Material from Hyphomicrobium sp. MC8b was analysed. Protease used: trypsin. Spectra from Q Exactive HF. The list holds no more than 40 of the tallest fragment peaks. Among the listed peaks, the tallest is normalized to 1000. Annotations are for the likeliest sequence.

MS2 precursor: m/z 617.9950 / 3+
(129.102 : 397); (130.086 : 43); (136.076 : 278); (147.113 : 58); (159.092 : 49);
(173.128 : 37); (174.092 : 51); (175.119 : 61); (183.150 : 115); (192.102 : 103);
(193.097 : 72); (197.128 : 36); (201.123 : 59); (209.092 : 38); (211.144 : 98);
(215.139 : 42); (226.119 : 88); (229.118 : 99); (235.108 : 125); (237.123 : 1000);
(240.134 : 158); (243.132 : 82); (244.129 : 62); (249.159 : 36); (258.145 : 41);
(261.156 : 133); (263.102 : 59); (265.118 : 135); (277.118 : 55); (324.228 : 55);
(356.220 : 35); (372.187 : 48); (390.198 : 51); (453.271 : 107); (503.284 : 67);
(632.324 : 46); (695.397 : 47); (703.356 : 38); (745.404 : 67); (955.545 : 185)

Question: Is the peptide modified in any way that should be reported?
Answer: No, none.

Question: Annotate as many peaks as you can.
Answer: a2 (237.123) | y1-H2O (129.102) | imm(Y) (136.076) | y8 (955.545) | internal EK-H2O (240.134) | b2 (265.118) | y2 (261.156) | internal DF-CO (235.108) | internal PI-CO (183.150) | internal PILE (453.271) | internal LD (229.118) | internal PI (211.144) | internal LE (243.132) | y4 (503.284) | y6 (745.404) | y2-NH3 (244.129) | internal LD-CO (201.123) | internal DF (263.102) | y1 (147.113) | internal FE (277.118) | internal PIL (324.228) | y3 (390.198) | y3-H2O (372.187) | internal PILELE (695.397) | y5 (632.324) | y1-NH3 (130.086) | internal LE-CO (215.139) | internal EK (258.145) | internal ILE (356.220)

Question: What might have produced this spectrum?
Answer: TYLDFEKPILELENK, 99%

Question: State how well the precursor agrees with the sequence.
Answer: Theory gives m/z 617.9961; the error is then -1.8 ppm.